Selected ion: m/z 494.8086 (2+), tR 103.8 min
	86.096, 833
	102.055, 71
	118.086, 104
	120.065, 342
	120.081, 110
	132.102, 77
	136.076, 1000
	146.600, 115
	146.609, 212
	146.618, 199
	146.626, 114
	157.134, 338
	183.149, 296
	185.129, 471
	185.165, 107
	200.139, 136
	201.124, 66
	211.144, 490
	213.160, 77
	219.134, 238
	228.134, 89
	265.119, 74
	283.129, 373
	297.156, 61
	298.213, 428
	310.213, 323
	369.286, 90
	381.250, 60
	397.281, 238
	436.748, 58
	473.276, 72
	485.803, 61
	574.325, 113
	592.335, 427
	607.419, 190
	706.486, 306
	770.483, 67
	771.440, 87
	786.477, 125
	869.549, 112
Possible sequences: {"ALLVPLVYT": "very strong, 99%"}
PTMs: none | Theoretical neutral mass: 987.6005 Da | Mass error: +2.2 ppm | Matched intensity: 80% | Cleavages seen: 6 of 8 | Protein match: Cytochrome c1, heme protein, mitochondrial (CYC1, P08574) | Protein positions: 297-305 | Protein's organism: Homo sapiens | Observed mass: 987.603 Da
Peak labels:
	86.096, 833 "L/I immonium"
	102.055, 71 "y1-H2O"
	118.086, 104 "?"
	120.065, 342 "y1"
	120.081, 110 "?"
	132.102, 77 "?"
	136.076, 1000 "Y immonium"
	146.600, 115 "?"
	146.609, 212 "?"
	146.618, 199 "?"
	146.626, 114 "?"
	157.134, 338 "a2"
	183.149, 296 "int(PL-CO)"
	185.129, 471 "b2"
	185.165, 107 "int(LV-CO)"
	200.139, 136 "?"
	201.124, 66 "?"
	211.144, 490 "int(PL)"
	213.160, 77 "int(LV)"
	219.134, 238 "?"
	228.134, 89 "?"
	265.119, 74 "y2-H2O"
	283.129, 373 "y2"
	297.156, 61 "?"
	298.213, 428 "b3"
	310.213, 323 "int(LVP)"
	369.286, 90 "a4"
	381.250, 60 "?"
	397.281, 238 "b4"
	436.748, 58 "?"
	473.276, 72 "int(PLVY)"
	485.803, 61 "precursor-H2O(2+)"
	574.325, 113 "y5-H2O"
	592.335, 427 "y5"
	607.419, 190 "b6"
	706.486, 306 "b7"
	770.483, 67 "?"
	771.440, 87 "?"
	786.477, 125 "y7-H2O"
	869.549, 112 "b8"

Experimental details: The biological material was derived from Homo sapiens. Sample conditions: run type: fraction series; strain: SK-N-MC expressing HLA-A*02:01; material: cells; health: Ewing sarcoma; treatment: interferon gamma; dose: 100 IU/mL; time: 24 h; extract: HLA class I peptides (bb7.2 immunoprecipitation); fraction: 4. No protease was added before measurement. Setup: Orbitrap Fusion, HCD.